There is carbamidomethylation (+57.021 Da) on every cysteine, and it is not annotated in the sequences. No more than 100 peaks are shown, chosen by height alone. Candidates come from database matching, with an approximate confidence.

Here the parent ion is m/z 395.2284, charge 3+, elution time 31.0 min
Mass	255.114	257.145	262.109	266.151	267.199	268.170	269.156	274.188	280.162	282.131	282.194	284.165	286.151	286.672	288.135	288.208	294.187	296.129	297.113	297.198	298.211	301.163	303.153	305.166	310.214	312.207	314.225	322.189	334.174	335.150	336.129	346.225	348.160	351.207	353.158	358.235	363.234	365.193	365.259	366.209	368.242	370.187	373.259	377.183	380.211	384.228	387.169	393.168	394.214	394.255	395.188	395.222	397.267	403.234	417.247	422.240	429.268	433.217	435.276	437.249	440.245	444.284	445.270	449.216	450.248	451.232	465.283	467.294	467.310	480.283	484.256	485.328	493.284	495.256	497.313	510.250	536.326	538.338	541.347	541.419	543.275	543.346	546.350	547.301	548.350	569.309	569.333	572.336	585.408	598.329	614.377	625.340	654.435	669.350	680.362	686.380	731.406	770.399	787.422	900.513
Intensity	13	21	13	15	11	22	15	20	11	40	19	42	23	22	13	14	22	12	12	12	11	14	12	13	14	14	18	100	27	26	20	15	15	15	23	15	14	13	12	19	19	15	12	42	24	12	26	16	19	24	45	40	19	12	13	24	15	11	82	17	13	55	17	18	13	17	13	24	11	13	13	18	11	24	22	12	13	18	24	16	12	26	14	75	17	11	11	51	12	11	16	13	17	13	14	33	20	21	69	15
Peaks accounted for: 322.189 (y2); 435.276 (y3); 572.336 (y4); 286.672 (y4^2); 686.380 (y5); 787.422 (y6); 900.513 (y7); 284.165 (b3); 305.166 (y2-NH3); 669.350 (y5-NH3); 770.399 (y6-NH3); 266.151 (b3-H2O); 480.283 (b5-H2O); 310.214 (int. PVI); 335.150 (int. TNH-H2O); 353.158 (int. TNH)
Candidate: SPVITNHLFR, confident, 99%
Mods: none | Calculated mass: 1182.6509 Da | Precursor mass error: +10.5 ppm | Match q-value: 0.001 | Measured neutral mass: 1182.663 Da | Stretches of unproven order: S1-V3, F9-R10

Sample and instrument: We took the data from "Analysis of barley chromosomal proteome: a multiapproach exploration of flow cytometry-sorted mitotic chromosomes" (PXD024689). Organism(s): Hordeum vulgare. Experimental condition: strain: Morex. Cleaved with trypsin. Data were collected on maXis.